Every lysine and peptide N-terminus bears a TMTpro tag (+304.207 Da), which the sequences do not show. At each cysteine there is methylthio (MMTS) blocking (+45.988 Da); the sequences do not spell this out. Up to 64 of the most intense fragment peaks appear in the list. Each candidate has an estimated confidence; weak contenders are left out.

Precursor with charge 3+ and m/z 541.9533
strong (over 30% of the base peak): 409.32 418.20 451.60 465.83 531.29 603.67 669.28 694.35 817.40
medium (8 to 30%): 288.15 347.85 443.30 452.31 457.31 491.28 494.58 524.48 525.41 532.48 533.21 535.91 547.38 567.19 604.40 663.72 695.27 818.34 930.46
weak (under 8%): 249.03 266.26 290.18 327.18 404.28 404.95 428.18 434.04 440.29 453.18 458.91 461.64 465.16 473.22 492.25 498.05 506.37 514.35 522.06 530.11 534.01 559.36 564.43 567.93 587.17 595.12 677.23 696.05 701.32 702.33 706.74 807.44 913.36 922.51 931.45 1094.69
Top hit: WPNDLYLQDR [high]
Mods: only the fixed ones; Precursor mass error: +0.2 ppm; Bond coverage: 7 of 9; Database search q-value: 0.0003; Protein match: Bifunctional ligase/repressor BirA (birA, P06709); Position in protein: 173-182; Organism: Escherichia coli; Order not fixed by the main ion series: P2-N3, D9-R10
Peak annotations:
- 266.26: y(4)++
- 290.18: y(2)
- 347.85: y(5)++
- 404.28: y(6)++
- 409.32: b(4)++
- 418.20: y(3)
- 461.64: y(7)++
- 465.83: b(5)++
- 491.28: b(1)
- 492.25: b(1) isotope
- 514.35: y(4)-NH3
- 531.29: y(4)
- 532.48: y(4) isotope
- 535.91: prec-H2O+++
- 547.38: b(6)++
- 567.19: y(9)++
- 603.67: b(7)++
- 694.35: y(5)
- 695.27: y(5) isotope
- 807.44: y(6)
- 817.40: b(4)
- 818.34: b(4) isotope
- 922.51: y(7)
- 930.46: b(5)
- 931.45: b(5) isotope

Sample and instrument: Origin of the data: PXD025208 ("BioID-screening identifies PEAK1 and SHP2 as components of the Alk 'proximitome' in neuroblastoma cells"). Organism(s): Homo sapiens. The sample: strain: neuroblastoma cell line expressing inducible ALK-BirA*; material: cells; extract: streptavidin pull-down of biotinylated proteins. The digest was prepared with trypsin. Instrument = Orbitrap Fusion Lumos; fragmentation = CID. Fragment masses are of low resolution, good to about 0.5 m/z.